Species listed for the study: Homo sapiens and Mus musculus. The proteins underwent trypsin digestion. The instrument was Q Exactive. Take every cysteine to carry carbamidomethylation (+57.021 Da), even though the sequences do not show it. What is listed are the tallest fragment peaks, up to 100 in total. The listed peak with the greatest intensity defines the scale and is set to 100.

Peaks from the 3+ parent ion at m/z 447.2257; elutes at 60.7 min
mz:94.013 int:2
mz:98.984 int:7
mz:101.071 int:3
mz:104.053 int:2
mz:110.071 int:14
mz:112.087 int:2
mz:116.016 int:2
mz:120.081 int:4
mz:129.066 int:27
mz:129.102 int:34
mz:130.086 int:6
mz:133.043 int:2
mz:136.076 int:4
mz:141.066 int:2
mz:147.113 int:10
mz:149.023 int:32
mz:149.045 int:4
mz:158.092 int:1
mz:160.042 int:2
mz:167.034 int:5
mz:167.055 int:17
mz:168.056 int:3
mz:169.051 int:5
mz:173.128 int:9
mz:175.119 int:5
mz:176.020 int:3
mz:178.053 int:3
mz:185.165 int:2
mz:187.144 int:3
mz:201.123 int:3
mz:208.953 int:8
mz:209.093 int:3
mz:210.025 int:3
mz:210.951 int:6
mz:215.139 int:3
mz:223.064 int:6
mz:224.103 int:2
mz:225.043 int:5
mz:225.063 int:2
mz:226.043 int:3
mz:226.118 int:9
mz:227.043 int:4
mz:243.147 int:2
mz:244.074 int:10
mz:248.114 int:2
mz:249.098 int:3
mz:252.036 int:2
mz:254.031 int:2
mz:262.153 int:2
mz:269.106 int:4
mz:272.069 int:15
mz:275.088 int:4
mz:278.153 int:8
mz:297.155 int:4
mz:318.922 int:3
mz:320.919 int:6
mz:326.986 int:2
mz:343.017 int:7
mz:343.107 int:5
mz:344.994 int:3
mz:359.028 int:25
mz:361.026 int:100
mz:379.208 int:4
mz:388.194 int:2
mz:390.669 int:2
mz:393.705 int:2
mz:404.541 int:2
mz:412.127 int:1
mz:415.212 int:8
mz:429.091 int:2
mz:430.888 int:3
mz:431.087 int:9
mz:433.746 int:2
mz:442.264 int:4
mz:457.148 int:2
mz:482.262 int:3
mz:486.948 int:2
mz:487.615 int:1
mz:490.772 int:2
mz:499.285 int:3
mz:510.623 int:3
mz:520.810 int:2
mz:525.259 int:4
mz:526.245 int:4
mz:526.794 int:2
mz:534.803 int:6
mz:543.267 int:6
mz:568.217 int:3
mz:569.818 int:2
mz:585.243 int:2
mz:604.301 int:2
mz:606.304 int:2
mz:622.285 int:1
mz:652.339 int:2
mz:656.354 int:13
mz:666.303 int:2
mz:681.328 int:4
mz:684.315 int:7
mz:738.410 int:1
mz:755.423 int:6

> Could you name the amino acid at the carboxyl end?
That is lysine (K).

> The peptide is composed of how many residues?
Residue count: 11.

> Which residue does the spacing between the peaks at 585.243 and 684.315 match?
It works out to 99.072, which fits valine (V) (residue mass 99.068).

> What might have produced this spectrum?
(-17.03)-QCANKVLQHMK
Estimated probability: 99%

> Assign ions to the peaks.
101.071 Imm-Q, 104.053 Imm-M, 110.071 Imm-H, 129.102 y1-H2O, 130.086 y1-NH3, 133.043 Imm-C(cam), 147.113 y1, 244.074 a2, 272.069 b2, 278.153 y2, 343.107 b3, 379.208 internal LQH, 415.212 y3, 433.746 y7-NH3²⁺, 442.264 y7²⁺, 457.148 b4, 490.772 y8-NH3²⁺, 499.285 y8²⁺, 525.259 y4-H2O, 526.245 y4-NH3, 534.803 y9²⁺, 543.267 y4, 568.217 b5-NH3, 585.243 b5, 606.304 y10-NH3²⁺, 656.354 y5, 666.303 b6-H2O, 684.315 b6, 755.423 y6